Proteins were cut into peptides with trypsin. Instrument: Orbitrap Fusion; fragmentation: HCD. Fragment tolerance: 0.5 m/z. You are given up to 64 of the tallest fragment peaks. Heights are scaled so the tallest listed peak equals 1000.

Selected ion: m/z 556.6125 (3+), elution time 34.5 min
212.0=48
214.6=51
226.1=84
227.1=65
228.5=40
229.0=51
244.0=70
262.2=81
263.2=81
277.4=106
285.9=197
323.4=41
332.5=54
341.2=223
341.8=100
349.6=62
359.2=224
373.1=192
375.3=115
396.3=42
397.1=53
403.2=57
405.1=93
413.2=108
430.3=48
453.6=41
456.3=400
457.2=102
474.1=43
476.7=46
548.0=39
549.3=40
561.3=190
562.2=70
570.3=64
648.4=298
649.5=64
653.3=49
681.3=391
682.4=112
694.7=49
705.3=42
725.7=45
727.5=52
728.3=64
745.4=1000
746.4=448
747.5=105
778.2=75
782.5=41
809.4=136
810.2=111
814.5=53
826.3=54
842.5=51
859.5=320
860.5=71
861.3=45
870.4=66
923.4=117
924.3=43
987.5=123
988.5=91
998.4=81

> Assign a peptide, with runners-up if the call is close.
* SRDPPQQNPSWISR: 99%

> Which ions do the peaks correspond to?
- 745.4: y6
- 746.4: y6 iso1
- 456.3: b4
- 681.3: b6
- 859.5: y7
- 648.4: y5
- 359.2: b3
- 341.2: b3-H2O or b6^2
- 561.3: y4
- 809.4: b7
- 987.5: y8
- 923.4: b8
- 375.3: y3
- 682.4: b6 iso1
- 277.4: b5^2
- 457.2: b4 iso1
- 405.1: b7^2
- 988.5: y8 iso1
- 226.1: b2-H2O
- 262.2: y2
- 860.5: y7 iso1
- 562.2: y4 iso1
- 649.5: y5 iso1
- 842.5: y7-NH3
- 653.3: a6
- 430.3: y7^2
- 924.3: b8 iso1

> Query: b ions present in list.
b3, b4, b5, b6, b7 and b8.

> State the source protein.
Protein KAKU4 (KAKU4, Q949W6), residues 40 to 53; it is shared, with other genes numbering 2.

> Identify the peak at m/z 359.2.
The signal at m/z 359.2 is annotated b3: the first 3 residues (SRD), charge 1+.

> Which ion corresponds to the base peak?
The m/z 745.4 peak is y6, meaning the last 6 residues (PSWISR), charge 1+.